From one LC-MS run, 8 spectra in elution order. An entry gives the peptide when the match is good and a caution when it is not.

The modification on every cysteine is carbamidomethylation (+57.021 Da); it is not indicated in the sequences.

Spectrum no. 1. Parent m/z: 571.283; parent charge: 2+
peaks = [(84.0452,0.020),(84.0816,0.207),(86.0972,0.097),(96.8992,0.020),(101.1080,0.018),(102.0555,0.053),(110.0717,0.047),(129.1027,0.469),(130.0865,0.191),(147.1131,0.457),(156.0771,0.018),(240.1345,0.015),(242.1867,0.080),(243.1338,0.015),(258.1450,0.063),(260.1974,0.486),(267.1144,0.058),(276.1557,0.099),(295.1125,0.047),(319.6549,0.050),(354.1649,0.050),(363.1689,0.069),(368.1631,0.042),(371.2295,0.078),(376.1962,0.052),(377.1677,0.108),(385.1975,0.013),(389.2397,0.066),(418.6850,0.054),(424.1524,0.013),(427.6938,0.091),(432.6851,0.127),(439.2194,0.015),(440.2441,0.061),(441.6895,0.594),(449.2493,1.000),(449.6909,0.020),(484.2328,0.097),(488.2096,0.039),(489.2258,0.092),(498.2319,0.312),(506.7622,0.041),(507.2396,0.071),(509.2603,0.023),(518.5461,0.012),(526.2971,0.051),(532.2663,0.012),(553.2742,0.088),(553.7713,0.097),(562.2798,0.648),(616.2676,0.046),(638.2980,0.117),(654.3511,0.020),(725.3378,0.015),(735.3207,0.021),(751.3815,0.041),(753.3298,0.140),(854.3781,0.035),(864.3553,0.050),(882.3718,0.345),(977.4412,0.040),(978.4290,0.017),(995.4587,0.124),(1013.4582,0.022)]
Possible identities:
1. EDSRQHELK	0.99
Modified residues: none | Molecular formula: C46H76N16O18 | Precursor neutral mass: 1140.551 Da | Order not fixed by the main ion series: S3-R4
What each peak is:
| m/z | ion |
|---|---|
| 449.2493 | y7^2 |
| 562.2798 | precursor-18^2 |
| 441.6895 | b7^2 |
| 260.1974 | y2 |
| 129.1027 | y1-18 |
| 147.1131 | y1 |
| 882.3718 | b7 |
| 498.2319 | b8^2 |
| 84.0816 | imm(K-17) |
| 130.0865 | y1-17 |
| 753.3298 | b6 |
| 432.6851 | b7-18^2 |
| 995.4587 | b8 |
| 377.1677 | b6^2 |
| 86.0972 | imm(L/I) |
| 489.2258 | b8-18^2 |
| 242.1867 | y2-18 |
| 371.2295 | y3-18 |
| 389.2397 | y3 |
| 440.2441 | y7-18^2 |
| 102.0555 | a1 |
| 526.2971 | y4 |
| 864.3553 | b7-18 |
| 110.0717 | imm(H) |
| 616.2676 | b5 |
| 368.1631 | b6-18^2 |
| 506.7622 | y8^2 |
| 977.4412 | b8-18 |
| 488.2096 | b4 |
| 854.3781 | a7 |
| 509.2603 | int(SRQH) |
| 735.3207 | b6-18 |
| 84.0452 | imm(E-18) |
| 101.1080 | imm(K) |
| 978.4290 | b8-17 |
| 243.1338 | int(EL) |
| 725.3378 | a6 |

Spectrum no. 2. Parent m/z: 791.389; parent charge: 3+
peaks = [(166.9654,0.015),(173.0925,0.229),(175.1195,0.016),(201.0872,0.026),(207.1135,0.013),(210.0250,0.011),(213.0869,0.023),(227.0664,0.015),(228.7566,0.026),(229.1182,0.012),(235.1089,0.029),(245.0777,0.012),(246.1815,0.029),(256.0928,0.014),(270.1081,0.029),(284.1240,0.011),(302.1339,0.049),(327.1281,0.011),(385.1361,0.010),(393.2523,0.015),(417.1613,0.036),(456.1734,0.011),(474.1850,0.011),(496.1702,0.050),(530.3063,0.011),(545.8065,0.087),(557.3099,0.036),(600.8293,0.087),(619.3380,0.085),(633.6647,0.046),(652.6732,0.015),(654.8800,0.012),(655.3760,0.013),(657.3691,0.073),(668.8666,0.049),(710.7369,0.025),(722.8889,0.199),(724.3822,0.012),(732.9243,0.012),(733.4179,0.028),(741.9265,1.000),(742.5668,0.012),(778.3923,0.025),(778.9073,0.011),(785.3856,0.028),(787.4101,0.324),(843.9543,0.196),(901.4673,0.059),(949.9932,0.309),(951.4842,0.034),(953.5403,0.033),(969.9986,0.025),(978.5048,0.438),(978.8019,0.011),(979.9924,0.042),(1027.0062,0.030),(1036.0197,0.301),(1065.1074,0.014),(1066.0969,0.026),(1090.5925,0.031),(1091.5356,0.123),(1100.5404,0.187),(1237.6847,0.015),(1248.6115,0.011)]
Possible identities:
1. TAEDGPDLEMLSGQERVALANR	0.99
Modified residues: none | Molecular formula: C97H162N30O37S | Precursor neutral mass: 2371.145 Da | Order not fixed by the main ion series: T1-A2, G13-N21
What each peak is:
| m/z | ion |
|---|---|
| 978.5048 | y18^2 |
| 787.4101 | y14^2 |
| 949.9932 | y17^2 |
| 1036.0197 | y19^2 |
| 173.0925 | b2 |
| 722.8889 | y13^2 |
| 843.9543 | y15^2 |
| 1100.5404 | y20^2 |
| 1091.5356 | y20-18^2 |
| 600.8293 | y11^2 |
| 657.3691 | y12^2 |
| 901.4673 | y16^2 |
| 302.1339 | b3 |
| 557.3099 | y10^2 |
| 417.1613 | b4 |
| 1027.0062 | y19-18^2 |
| 270.1081 | int(DGP) |
| 785.3856 | precursor-18^3 |
| 201.0872 | int(AE) |
| 969.9986 | y18-17^2 |
| 213.0869 | int(PD) |
| 175.1195 | y1 |
| 227.0664 | int(ED-18) |
| 245.0777 | int(ED) |
| 229.1182 | int(DL) |
| 284.1240 | b3-18 |
| 456.1734 | b5-18 |
| 474.1850 | b5 |
| 385.1361 | int(DGPD) |

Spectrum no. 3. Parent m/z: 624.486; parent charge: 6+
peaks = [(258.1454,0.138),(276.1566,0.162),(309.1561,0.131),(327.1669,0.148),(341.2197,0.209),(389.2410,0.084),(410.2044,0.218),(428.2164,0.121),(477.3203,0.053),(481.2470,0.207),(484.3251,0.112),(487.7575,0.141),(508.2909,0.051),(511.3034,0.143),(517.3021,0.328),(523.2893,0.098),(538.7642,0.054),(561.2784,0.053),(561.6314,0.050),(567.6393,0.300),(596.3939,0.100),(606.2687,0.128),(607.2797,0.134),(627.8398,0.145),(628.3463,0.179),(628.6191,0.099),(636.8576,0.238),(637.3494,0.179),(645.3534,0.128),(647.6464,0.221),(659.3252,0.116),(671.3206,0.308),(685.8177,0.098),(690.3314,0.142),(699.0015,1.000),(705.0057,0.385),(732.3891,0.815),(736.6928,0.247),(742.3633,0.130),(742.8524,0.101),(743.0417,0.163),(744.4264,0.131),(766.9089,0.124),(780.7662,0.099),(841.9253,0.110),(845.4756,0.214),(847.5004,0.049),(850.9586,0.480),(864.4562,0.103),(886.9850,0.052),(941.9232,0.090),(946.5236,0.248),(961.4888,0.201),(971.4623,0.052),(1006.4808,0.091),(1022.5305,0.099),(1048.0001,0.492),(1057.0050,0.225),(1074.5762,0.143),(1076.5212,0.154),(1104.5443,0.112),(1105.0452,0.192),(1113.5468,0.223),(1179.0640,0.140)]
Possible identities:
1. VISHAISEHVEDAGVHSGDATLMLPTQTISQGAIEK	0.90
Modified residues: none | Molecular formula: C160H261N45O56S | Precursor neutral mass: 3740.872 Da | Order not fixed by the main ion series: V1-A5, I6-H9, V10-D12, A13-H16, S17-D19, L24-T26, G32-A33, E35-K36
What each peak is:
| m/z | ion |
|---|---|
| 732.3891 | y7 |
| 1048.0001 | b21-18^2 |
| 705.0057 | b21^3 |
| 517.3021 | y5 |
| 671.3206 | b20^3 |
| 946.5236 | y9 |
| 1057.0050 | b21^2 |
| 1113.5468 | b22^2 |
| 647.6464 | b19^3 |
| 845.4756 | y8 |
| 1105.0452 | b22-18^2 13C |
| 628.3463 | y12-18^2 13C |
| 276.1566 | y2 |
| 327.1669 | int(PTQ) |
| 627.8398 | y12-18^2 |
| 1074.5762 | y10 |
| 487.7575 | b9^2 |
| 1179.0640 | b23^2 |
| 258.1454 | y2-18 |
| 309.1561 | int(PTQ-18) |
| 645.3534 | y6 |
| 428.2164 | int(PTQT) |
| 659.3252 | b12^2 |
| 1104.5443 | b22-18^2 |
| 1022.5305 | y20-17^2 |
| 1006.4808 | b20^2 |
| 389.2410 | y3 |
| 561.2784 | b16^3 |
| 508.2909 | b5 |

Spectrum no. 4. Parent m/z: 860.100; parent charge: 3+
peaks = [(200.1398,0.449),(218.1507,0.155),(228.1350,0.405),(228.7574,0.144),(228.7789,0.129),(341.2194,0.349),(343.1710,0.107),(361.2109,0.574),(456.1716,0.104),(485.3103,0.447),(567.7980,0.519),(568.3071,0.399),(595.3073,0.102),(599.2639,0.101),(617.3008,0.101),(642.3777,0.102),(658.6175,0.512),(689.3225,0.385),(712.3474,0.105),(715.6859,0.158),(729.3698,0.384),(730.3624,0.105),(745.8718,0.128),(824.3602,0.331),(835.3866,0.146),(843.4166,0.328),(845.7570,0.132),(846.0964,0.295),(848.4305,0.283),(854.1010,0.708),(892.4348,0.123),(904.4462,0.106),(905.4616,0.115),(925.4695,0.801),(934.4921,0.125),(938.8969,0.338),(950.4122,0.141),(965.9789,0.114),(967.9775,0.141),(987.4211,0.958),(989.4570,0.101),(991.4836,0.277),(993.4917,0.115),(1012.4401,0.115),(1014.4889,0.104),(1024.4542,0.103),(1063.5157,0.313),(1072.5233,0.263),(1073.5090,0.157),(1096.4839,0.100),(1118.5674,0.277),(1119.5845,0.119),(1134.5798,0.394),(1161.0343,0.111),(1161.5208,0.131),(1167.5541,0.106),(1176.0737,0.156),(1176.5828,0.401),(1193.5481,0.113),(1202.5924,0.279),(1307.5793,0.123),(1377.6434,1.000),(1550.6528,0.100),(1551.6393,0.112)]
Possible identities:
1. ARDCLIPMGITSENVAERFGVSR	0.90
Modified residues: only the fixed ones | Molecular formula: C108H180N34O35S2 | Precursor neutral mass: 2577.278 Da | Order not fixed by the main ion series: A1-R2, C4-I6, P7-G9, I10-E13, N14-E17, R18-S22
What each peak is:
| m/z | ion |
|---|---|
| 925.4695 | y17^2 |
| 854.1010 | precursor-18^3 |
| 361.2109 | y6^2 |
| 567.7980 | y10^2 |
| 1176.5828 | y21^2 13C |
| 1134.5798 | y10 |
| 729.3698 | b6 |
| 1202.5924 | b22^2 |
| 1118.5674 | y20^2 |
| 1072.5233 | b19-17^2 |
| 1176.0737 | y21^2 |
| 343.1710 | b3 |
| 1167.5541 | y21-17^2 |
| 904.4462 | y8-17 |
| 712.3474 | b6-17 |
| 1014.4889 | b9 |
| 599.2639 | b5-17 |

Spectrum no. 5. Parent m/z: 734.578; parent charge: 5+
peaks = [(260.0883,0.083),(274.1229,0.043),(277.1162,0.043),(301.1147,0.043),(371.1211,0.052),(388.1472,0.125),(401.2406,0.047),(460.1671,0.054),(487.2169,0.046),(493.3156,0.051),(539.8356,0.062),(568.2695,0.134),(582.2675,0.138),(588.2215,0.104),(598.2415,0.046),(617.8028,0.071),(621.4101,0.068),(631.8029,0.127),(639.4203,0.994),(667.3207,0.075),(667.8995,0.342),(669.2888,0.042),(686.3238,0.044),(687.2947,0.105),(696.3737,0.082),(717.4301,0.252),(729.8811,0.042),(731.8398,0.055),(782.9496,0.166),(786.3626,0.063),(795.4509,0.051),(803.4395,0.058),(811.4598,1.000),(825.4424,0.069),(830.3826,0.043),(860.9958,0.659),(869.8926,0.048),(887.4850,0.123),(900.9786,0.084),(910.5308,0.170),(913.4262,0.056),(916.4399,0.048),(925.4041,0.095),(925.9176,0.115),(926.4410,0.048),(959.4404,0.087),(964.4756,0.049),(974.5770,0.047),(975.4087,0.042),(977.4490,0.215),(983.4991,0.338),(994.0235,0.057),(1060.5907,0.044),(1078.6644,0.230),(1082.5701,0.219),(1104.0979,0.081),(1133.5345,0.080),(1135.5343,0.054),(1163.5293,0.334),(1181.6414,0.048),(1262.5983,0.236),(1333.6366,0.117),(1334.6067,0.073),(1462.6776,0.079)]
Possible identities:
1. SYLNAHGSFWVAESGDQVVGMVGAQPVKDPPLGKK	0.90
Modified residues: none | Molecular formula: C165H254N44O49S | Precursor neutral mass: 3667.854 Da | Order not fixed by the main ion series: S1-H6, G7-S8, G15-Q17, G23-Q25, P26-D29, P30-K35
What each peak is:
| m/z | ion |
|---|---|
| 811.4598 | y16^2 |
| 639.4203 | y6 |
| 860.9958 | y17^2 |
| 667.8995 | y13^2 |
| 1163.5293 | b10 |
| 717.4301 | y14^2 |
| 1262.5983 | b11 |
| 1078.6644 | y10 |
| 977.4490 | b9 |
| 910.5308 | y18^2 |
| 782.9496 | y15^2 |
| 582.2675 | b10^2 |
| 631.8029 | b11^2 |
| 388.1472 | int(SGDQ) |
| 1333.6366 | b12 |
| 925.4041 | b17^2 |
| 959.4404 | b9-18 |
| 260.0883 | int(SGD) |
| 1104.0979 | y22^2 |
| 1462.6776 | b13 |
| 667.3207 | b12^2 |
| 539.8356 | y10^2 |
| 731.8398 | b13^2 |
| 1135.5343 | a10 |
| 493.3156 | int(PPLGK) |
| 686.3238 | b6 |
| 1060.5907 | y21^2 |
| 830.3826 | b8 |
| 301.1147 | int(GDQ) |

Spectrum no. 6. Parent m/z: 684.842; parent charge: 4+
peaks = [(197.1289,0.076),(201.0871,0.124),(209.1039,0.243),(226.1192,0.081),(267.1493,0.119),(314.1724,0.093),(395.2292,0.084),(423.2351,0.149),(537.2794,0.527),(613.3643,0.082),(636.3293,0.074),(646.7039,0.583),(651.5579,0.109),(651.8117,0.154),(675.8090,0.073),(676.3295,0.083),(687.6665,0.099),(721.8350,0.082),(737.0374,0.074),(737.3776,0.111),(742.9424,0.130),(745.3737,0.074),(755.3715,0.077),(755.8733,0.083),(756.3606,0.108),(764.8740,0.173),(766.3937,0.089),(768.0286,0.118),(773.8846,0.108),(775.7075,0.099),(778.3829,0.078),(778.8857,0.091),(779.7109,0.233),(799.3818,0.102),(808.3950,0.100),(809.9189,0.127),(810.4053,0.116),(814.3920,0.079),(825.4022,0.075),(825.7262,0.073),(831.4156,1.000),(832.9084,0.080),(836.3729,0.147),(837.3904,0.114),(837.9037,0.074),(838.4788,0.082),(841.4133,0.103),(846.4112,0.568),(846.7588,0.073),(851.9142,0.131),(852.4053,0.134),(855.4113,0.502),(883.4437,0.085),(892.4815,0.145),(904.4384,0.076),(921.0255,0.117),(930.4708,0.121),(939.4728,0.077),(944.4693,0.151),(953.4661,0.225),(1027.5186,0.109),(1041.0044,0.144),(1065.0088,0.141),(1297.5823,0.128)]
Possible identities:
1. EALVDKGEEFSGRGAYPVFFNFTR	0.99
Modified residues: none | Molecular formula: C126H182N32O37 | Precursor neutral mass: 2735.339 Da | Order not fixed by the main ion series: E1-A2, V4-D5, G7-E9, G12-A15, F22-R24
What each peak is:
| m/z | ion |
|---|---|
| 831.4156 | y6 |
| 846.4112 | b16-18^2 |
| 537.2794 | y4 |
| 855.4113 | b16^2 |
| 953.4661 | b18^2 |
| 764.8740 | b15-18^2 |
| 944.4693 | b18-18^2 |
| 423.2351 | y3 |
| 1041.0044 | y18^2 |
| 809.9189 | y14^2 |
| 201.0871 | b2 |
| 930.4708 | y7 |
| 737.3776 | y19^3 13C |
| 1027.5186 | y8 |
| 773.8846 | b15^2 |
| 808.3950 | y21^3 |
| 314.1724 | b3 |
| 766.3937 | y13^2 |
| 883.4437 | y15^2 |
| 395.2292 | b4-18 |
| 814.3920 | y6-17 |
| 197.1289 | int(PV) |
| 825.4022 | b8-17 |
| 737.0374 | y19^3 |

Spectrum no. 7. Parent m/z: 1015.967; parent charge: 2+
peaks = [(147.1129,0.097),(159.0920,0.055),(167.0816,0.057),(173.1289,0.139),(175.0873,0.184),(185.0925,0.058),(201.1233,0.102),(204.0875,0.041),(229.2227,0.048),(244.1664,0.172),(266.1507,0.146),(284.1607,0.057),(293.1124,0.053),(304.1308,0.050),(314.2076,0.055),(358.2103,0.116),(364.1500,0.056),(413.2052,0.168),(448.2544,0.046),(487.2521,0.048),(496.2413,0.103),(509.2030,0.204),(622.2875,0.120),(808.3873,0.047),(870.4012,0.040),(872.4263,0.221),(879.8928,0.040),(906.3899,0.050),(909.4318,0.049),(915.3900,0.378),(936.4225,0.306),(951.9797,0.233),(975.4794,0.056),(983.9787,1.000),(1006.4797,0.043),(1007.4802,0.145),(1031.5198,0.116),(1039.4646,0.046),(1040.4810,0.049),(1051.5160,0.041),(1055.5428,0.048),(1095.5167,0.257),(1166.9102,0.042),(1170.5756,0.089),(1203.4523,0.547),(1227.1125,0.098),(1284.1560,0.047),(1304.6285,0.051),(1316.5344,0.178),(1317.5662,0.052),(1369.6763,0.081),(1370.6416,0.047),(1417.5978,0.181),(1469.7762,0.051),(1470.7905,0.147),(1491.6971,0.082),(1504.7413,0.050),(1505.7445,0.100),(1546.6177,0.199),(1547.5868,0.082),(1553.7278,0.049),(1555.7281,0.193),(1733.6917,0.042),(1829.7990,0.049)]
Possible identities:
1. M(ox)REFGIADPEEIM(ox)WFK	0.60
2. something unlisted	0.40
Precursor neutral mass: 2029.919 Da
What each peak is:
| m/z | ion |
|---|---|
| 983.9787 | precursor-64^2 |
| 936.4225 | b8 |
| 1095.5167 | y8 |
| 872.4263 | b8-64 |
| 1031.5198 | y8-64 |
| 147.1129 | y1 |
| 159.0920 | imm(W) |

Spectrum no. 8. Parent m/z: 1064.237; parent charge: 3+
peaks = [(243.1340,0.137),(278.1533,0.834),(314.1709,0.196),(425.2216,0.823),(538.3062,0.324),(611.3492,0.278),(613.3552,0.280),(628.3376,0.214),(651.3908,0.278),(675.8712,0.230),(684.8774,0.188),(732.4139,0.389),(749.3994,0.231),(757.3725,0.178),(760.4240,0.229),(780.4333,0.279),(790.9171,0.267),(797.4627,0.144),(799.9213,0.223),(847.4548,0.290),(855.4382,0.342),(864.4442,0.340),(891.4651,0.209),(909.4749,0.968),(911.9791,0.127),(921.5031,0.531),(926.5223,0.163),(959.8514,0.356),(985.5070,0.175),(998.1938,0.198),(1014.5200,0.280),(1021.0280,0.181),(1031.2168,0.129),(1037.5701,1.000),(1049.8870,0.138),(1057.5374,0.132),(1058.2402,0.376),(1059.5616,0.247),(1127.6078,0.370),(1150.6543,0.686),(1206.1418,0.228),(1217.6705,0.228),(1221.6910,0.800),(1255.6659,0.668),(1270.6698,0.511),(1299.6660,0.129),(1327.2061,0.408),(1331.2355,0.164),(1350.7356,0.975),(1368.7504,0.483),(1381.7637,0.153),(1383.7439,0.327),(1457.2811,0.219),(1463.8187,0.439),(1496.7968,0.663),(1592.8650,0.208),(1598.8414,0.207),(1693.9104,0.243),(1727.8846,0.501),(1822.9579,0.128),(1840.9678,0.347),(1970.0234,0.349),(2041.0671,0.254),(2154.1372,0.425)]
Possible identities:
1. VVDDTNITRLQLETEIEALKEELLFMK	0.99
Modified residues: none | Molecular formula: C141H236N34O47S | Precursor neutral mass: 3189.689 Da | Order not fixed by the main ion series: N6-I7, T8-R9, M26-K27
What each peak is:
| m/z | ion |
|---|---|
| 1037.5701 | y8 |
| 1350.7356 | y11 |
| 909.4749 | y7 |
| 278.1533 | y2 |
| 425.2216 | y3 |
| 1221.6910 | y10 |
| 1150.6543 | y9 |
| 1255.6659 | b11 |
| 1496.7968 | y25^2 |
| 1270.6698 | b22^2 |
| 1727.8846 | b15 |
| 1368.7504 | b12 |
| 1463.8187 | y12 |
| 2154.1372 | b19 |
| 1327.2061 | b23^2 |
| 732.4139 | y12^2 |
| 1058.2402 | precursor-18^3 |
| 1127.6078 | b10 |
| 959.8514 | y24^3 |
| 1970.0234 | b17 |
| 1840.9678 | b16 |
| 855.4382 | b15-18^2 |
| 864.4442 | b15^2 |
| 1383.7439 | b24^2 |
| 538.3062 | y4 |
| 847.4548 | y14^2 |
| 1014.5200 | b9 |
| 780.4333 | y6 |
| 651.3908 | y5 |
| 611.3492 | y10^2 |
| 790.9171 | b14-18^2 |
| 1693.9104 | y14 |
| 749.3994 | b13^2 |
| 675.8712 | y11^2 |
| 1206.1418 | b21^2 |
| 1217.6705 | y20^2 |
| 799.9213 | b14^2 |
| 1457.2811 | b25^2 |
| 628.3376 | b11^2 |
| 891.4651 | y7-18 |
| 1592.8650 | y13 |
| 1598.8414 | b14 |
| 998.1938 | y25^3 |
| 314.1709 | b3 |
| 684.8774 | b12^2 |
| 1021.0280 | b18^2 |
| 757.3725 | b7 |
| 985.5070 | b17^2 |
| 1331.2355 | y22^2 |
| 1381.7637 | y23^2 |
| 243.1340 | int(LE) |
| 1031.2168 | y26^3 |
| 1822.9579 | y15 |
| 911.9791 | y15^2 |

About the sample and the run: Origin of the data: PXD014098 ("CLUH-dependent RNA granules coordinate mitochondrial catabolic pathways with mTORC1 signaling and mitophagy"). Species of origin: Mus musculus. The study asks how the mRNA-binding protein CLUH organises mitochondrial metabolism in liver cells in response to nutrients. Label-free proteomics compared primary hepatocytes from liver-specific Cluh knockout mice and wild-type littermates, under basal glucose-rich medium and after 2 h of HBSS starvation. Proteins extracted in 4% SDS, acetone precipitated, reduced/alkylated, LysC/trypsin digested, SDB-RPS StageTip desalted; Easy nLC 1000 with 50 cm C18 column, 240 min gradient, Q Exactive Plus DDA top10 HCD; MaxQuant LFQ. Protease used: trypsin. Ion dissociation was performed by HCD.